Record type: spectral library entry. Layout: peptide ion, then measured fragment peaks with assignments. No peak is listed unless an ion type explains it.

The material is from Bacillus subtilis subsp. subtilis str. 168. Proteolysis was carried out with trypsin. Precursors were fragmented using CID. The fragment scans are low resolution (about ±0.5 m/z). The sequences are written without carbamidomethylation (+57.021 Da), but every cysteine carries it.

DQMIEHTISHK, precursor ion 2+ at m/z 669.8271
ion at 244.1, 11 "b2"
ion at 371.3, 8 "y3"
ion at 375.1, 13 "b3"
ion at 470.3, 9 "b4-H2O"
ion at 488.4, 8 "b4"
ion at 539.5, 10 "y9-H2O^2"
ion at 548.5, 16 "y9^2"
ion at 585.4, 10 "y5"
ion at 597.0, 14 "b10^2"
ion at 612.5, 37 "y10^2"
ion at 661.0, 100 "precursor-H2O^2"
ion at 704.5, 9 "y6-H2O"
ion at 722.5, 21 "y6"
ion at 833.5, 11 "y7-H2O"
ion at 851.5, 28 "y7"
ion at 852.5, 11 "y7 M+1"
ion at 950.5, 8 "b8-H2O"
ion at 964.6, 19 "y8"
ion at 968.6, 8 "b8"
ion at 1055.6, 7 "b9"
ion at 1095.6, 8 "y9"
ion at 1192.6, 6 "b10"
How sure: very high, 99%

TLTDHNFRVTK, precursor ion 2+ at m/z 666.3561
ion at 215.1, 4 "b2"
ion at 431.1, 4 "b4"
ion at 451.4, 34 "y7^2"
ion at 486.4, 4 "y4-NH3"
ion at 503.4, 6 "y4"
ion at 508.9, 6 "y8^2"
ion at 540.3, 5 "a5"
ion at 550.4, 18 "y9-H2O^2"
ion at 559.4, 43 "y9^2"
ion at 568.3, 4 "b5"
ion at 593.5, 30 "b10^2"
ion at 650.5, 9 "y5"
ion at 657.5, 100 "precursor-H2O^2"
ion at 764.5, 17 "y6"
ion at 765.5, 6 "y6 M+1"
ion at 901.5, 33 "y7"
ion at 902.6, 11 "y7 M+1"
ion at 985.5, 4 "b8"
ion at 1016.5, 7 "y8"
ion at 1117.6, 10 "y9"
ion at 1118.6, 5 "y9 M+1"
How sure: very high, 99%